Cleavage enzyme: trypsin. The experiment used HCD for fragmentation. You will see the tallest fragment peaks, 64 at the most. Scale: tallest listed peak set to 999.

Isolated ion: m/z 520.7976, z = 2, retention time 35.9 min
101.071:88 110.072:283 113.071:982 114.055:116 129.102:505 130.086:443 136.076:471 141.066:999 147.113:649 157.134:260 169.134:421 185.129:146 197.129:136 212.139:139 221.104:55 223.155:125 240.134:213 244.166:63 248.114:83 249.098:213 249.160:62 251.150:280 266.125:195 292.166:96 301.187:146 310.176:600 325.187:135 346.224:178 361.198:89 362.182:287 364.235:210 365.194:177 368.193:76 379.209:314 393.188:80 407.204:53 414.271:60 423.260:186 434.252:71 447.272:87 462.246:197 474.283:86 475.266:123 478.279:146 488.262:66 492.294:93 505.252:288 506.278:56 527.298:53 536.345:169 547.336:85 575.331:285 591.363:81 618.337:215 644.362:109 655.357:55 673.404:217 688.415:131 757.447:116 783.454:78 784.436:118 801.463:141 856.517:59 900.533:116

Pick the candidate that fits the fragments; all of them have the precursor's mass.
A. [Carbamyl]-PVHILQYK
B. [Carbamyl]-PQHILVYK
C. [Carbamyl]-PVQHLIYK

Candidate C. b and y ions matched to peaks: 6 for A, 4 for B and 12 for C.

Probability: 99%
Ions assigned:
147.113 y1
310.176 y2
423.260 y3
536.345 y4
673.404 y5
801.463 y6
900.533 y7
141.066 b1
240.134 b2
368.193 b3
505.252 b4
618.337 b5
129.102 y1-H2O
130.086 y1-NH3
292.166 y2-H2O
784.436 y6-NH3
113.071 a1
212.139 a2
223.155 int. HL-CO
251.150 int. HL
266.125 int. QH
364.235 int. HLI
365.194 int. VQH
379.209 int. QHL
478.279 int. VQHL
492.294 int. QHLI
527.298 int. HLIY
101.071 imm(Q)
110.072 imm(H)
136.076 imm(Y)